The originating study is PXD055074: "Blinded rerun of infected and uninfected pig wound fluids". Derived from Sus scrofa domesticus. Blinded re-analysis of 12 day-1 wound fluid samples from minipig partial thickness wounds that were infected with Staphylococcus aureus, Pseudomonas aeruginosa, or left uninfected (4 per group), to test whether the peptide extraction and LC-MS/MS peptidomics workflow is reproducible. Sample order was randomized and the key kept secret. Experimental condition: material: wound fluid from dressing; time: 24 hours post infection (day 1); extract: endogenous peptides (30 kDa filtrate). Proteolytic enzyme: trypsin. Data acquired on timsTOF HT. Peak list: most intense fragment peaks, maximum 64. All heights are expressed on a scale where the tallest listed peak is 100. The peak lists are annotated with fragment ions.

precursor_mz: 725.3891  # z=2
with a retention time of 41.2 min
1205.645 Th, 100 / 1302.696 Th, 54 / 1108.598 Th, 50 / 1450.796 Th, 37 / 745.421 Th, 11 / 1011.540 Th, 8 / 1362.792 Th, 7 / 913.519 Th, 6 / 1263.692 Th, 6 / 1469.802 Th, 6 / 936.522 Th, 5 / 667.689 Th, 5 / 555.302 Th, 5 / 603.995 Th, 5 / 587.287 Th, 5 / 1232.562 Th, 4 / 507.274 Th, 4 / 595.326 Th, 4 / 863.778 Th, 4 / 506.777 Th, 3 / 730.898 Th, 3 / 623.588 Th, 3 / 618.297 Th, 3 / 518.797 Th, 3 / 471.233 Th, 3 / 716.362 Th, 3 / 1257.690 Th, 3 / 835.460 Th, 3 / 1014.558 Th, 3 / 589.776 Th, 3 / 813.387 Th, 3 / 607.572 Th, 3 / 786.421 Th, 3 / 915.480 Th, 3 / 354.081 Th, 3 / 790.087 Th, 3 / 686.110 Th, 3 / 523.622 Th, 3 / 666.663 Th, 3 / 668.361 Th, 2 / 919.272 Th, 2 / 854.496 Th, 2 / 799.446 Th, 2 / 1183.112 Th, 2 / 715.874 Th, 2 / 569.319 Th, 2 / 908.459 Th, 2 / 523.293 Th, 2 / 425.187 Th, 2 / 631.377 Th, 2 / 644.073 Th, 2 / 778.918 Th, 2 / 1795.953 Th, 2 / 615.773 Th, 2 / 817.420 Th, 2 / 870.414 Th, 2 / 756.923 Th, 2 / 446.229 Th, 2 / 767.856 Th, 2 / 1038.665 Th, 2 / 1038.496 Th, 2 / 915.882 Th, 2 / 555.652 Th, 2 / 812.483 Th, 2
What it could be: no confident match
Neutral mass: 1448.764 Da